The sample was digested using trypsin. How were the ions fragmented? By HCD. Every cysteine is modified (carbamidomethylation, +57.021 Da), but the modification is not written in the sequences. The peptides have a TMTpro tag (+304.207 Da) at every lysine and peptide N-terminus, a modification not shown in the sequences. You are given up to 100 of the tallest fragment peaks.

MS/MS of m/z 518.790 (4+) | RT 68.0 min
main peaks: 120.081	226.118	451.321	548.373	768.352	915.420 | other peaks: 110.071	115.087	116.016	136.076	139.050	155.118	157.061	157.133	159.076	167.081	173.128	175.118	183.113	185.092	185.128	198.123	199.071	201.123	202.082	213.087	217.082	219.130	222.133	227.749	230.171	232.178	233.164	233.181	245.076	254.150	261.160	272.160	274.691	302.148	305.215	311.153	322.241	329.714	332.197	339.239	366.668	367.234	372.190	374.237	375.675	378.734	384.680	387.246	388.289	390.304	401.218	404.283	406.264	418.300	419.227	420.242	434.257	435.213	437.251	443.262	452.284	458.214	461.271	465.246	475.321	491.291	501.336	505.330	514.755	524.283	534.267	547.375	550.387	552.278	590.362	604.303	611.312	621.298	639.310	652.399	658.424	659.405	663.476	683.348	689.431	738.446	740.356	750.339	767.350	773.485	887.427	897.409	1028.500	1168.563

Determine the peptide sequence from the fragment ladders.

The precursor m/z of 518.790 at charge 4+ translates to a neutral mass of 2071.131 Da.

y series (read from the C-terminus; start 19.018, water plus a proton):
y1 451.321: +432.303 = K(+304.21)
y2 548.373: +97.052 = P
y4 773.485: +225.112 = a mass that would fit P + Q
Delta (MH+ - last y): 1298.65 = a gap (residues unknown)

Starting from a proton (1.007), the b series reads from the N-terminus:
b1 465.246: +464.239 = C(+57.02) with the terminal +304.21
b2 552.278: +87.032 = S
b3 639.310: +87.032 = S
b4 768.352: +129.042 = E
b5 915.420: +147.068 = F
b6 1028.500: +113.080 = L/I

b 1028.500 plus y 773.485 differs from the neutral mass plus two protons by 271.16 = a gap (residues unknown)

So far the sequence reads CSSEFL<271.16><225.112>PK, with masses in place of the unread parts. I and L are not distinguished.

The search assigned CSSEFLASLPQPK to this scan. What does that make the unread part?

271.16 = ASL (calculated 271.153)
225.112 = PQ (calculated 225.111)
The whole peptide comes to 2071.127 Da, against 2071.131 measured.

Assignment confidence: confident
Annotation:
120.081 → imm. F
157.133 → int LA-CO
159.076 → int AS
173.128 → int SL-CO
183.113 → int SL-H2O
185.128 → int LA
198.123 → int PQ-CO
199.071 → int SE-H2O
201.123 → int SL
217.082 → int SE
226.118 → int PQ
233.164 → int FL-CO
254.150 → int LAS-H2O
261.160 → int FL
272.160 → int LAS
274.691 → y2++
305.215 → intact tag
332.197 → int FLA
378.734 → y4-NH3++
387.246 → y4++
419.227 → int FLAS
437.251 → a1
451.321 → y1
465.246 → b1
524.283 → a2
534.267 → b2-H2O
548.373 → y2
552.278 → b2
611.312 → a3
621.298 → b3-H2O
639.310 → b3
658.424 → y3-H2O
659.405 → y3-NH3
740.356 → a4
750.339 → b4-H2O
768.352 → b4
773.485 → y4
887.427 → a5
897.409 → b5-H2O
915.420 → b5
1028.500 → b6
1168.563 → b8-H2O